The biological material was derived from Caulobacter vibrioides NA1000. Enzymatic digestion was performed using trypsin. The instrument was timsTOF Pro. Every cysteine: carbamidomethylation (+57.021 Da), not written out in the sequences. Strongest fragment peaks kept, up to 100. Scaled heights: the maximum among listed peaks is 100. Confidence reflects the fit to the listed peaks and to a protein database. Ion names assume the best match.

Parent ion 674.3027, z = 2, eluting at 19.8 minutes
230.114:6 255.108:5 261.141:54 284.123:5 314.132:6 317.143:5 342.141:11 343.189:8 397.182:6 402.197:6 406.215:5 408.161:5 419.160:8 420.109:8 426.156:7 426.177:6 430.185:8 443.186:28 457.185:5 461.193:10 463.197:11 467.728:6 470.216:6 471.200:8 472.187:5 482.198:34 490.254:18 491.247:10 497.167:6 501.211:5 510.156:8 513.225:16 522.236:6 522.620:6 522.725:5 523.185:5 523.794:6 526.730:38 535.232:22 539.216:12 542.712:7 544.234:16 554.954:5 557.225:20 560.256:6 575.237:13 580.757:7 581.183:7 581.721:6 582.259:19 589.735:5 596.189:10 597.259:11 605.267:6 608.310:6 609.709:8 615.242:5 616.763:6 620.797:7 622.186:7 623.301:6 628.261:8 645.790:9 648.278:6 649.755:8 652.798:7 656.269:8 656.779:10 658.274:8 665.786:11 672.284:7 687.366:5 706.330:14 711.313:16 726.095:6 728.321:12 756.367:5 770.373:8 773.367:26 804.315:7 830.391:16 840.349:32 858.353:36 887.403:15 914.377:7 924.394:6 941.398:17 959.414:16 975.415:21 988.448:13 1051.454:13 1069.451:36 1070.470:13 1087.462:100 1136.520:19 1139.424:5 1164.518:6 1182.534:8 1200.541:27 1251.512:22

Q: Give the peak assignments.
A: [(261.141, "y2 +IE"), (490.254, "y4 +TQ"), (773.367, "y7 +PGE"), (830.391, "y8 +G"), (887.403, "y9 +G"), (988.448, "y10 +T"), (461.193, "b6"), (575.237, "b8 +GG"), (672.284, "b9 +P"), (858.353, "b11 +GE"), (959.414, "b12 +T"), (1087.462, "b13 +Q"), (1200.541, "b14 +I"), (255.108, "b4-H2O"), (342.141, "b5-H2O"), (443.186, "b6-H2O"), (557.225, "b8-H2O"), (711.313, "b10-H2O"), (840.349, "b11-H2O"), (941.398, "b12-H2O"), (1069.451, "b13-H2O"), (1182.534, "b14-H2O"), (665.786, "precursor-NH3²⁺"), (230.114, "TQ internal"), (284.123, "PGE internal"), (513.225, "PGETQ internal")]

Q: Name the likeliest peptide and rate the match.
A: GGTGSTGGPGETQIE
Probability: 99%

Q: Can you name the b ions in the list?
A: b6, b8, b9, b11, b12, b13 and b14.

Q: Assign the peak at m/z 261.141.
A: m/z 261.141 is labelled y2, which refers to the last 2 residues (IE), charge 1+.

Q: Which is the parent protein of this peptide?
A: GTPase HflX (hflX, A0A0H3C7H6), residues 163 to 177.